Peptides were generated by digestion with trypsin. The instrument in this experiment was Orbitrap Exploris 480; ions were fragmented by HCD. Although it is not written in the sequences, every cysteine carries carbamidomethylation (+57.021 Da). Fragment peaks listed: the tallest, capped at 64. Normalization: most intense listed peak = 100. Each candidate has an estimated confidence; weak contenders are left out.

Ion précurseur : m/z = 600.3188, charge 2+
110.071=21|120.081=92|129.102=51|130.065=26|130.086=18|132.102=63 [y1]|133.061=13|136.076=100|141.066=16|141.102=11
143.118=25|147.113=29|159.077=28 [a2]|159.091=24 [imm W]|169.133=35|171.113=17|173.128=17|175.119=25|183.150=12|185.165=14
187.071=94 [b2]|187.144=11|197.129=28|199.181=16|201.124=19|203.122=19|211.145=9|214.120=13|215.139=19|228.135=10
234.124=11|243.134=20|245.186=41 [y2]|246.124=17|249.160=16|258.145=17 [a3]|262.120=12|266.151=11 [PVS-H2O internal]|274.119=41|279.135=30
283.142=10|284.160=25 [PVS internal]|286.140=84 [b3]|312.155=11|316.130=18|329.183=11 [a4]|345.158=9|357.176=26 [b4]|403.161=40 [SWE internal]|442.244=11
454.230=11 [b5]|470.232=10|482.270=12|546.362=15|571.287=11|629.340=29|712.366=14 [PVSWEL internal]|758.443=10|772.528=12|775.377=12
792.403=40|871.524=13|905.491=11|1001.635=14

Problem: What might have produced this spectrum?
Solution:
- GEVAPVSWELL (prob. 99%)